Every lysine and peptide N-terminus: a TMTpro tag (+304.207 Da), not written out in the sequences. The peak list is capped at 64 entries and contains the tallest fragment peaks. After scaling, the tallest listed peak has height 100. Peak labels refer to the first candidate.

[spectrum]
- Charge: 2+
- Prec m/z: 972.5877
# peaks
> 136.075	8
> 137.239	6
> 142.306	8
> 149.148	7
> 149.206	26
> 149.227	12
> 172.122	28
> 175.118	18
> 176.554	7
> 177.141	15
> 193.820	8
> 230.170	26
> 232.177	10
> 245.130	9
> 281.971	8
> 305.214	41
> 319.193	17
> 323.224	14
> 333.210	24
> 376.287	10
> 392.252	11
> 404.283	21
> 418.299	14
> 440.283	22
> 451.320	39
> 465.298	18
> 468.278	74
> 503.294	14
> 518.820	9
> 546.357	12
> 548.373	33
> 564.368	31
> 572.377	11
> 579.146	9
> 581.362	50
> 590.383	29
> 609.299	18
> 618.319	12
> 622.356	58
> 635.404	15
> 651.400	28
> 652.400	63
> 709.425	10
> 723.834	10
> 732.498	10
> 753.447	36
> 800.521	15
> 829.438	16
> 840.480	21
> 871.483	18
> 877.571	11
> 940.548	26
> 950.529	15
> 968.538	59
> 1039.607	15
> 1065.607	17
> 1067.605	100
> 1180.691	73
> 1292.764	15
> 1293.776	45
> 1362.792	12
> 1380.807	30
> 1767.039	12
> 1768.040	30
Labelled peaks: 136.08 Y immonium; 305.21 cleaved tag; 440.28 a(1); 451.32 y(1); 468.28 b(1); 546.36 y(2)-H2O; 564.37 y(2); 581.36 b(2); 651.40 y(3); 652.40 b(3); 753.45 b(4); 840.48 b(5); 877.57 y(5); 940.55 a(6); 950.53 b(6)-H2O; 968.54 b(6); 1039.61 a(7); 1067.61 b(7); 1180.69 b(8); 1292.76 y(9); 1293.78 b(9); 1362.79 b(10)-H2O; 1380.81 b(10)
Best candidate: YLATSQVLLSP(+15.99)K (90%)
Mods: oxidation on P11
Chemical formula: C77[13C]14H152N16[15N]4O25
Monoisotopic mass: 1943.1589 Da
Mass error: +1.0 ppm
Share of listed intensity explained: 56%
Backbone bonds with an ion: 11 of 11
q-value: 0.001
Protein match: Immunoglobulin heavy constant mu (Ighm, P01872)
Position in protein: 65-76
Residues the ladder does not order: none

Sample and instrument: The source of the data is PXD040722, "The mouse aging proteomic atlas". Source organism: Mus musculus. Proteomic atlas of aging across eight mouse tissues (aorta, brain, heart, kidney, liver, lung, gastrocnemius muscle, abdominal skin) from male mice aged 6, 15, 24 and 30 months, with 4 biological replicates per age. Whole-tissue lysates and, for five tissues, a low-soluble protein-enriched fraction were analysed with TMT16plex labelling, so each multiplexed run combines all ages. The sample: strain: C57BL/6J; genotype: wild type; mixed in run: ages 6, 15, 24 and 30 months. Digestion enzyme: trypsin. MS instrument: Orbitrap Fusion Lumos.